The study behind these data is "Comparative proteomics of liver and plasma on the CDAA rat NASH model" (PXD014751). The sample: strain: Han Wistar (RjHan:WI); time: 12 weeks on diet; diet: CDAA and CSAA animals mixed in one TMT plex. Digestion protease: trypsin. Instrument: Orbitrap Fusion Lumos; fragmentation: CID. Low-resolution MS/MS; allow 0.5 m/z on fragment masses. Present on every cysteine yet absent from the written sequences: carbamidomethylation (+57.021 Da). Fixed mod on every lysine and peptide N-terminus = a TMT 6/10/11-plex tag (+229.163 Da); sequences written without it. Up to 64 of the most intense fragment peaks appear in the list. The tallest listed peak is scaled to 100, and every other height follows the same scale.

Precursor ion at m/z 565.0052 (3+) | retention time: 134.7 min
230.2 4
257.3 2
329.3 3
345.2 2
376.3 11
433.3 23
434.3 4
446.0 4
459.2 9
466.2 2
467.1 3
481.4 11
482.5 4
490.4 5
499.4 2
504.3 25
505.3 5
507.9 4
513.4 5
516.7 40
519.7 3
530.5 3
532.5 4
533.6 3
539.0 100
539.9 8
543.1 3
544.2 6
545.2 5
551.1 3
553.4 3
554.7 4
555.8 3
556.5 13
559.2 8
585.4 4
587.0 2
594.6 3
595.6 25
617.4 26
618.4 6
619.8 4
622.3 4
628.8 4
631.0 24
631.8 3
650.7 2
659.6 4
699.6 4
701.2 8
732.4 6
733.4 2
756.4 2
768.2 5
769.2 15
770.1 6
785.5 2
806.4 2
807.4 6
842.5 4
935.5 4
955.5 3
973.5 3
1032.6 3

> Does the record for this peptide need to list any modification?
No reportable modification.

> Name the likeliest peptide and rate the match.
RYLGIEDLAGK (0.99)

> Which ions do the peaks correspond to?
y1 376.3
y2 433.3
y2 13C 434.3
b6^2+ 481.4
y3 504.3
y3 13C 505.3
y8^2+ 516.7
b7^2+ 539.0
precursor-H2O^3+ 559.2
b8^2+ 595.6
y4 617.4
y4 13C 618.4
b9^2+ 631.0
y5 732.4
y5 13C 733.4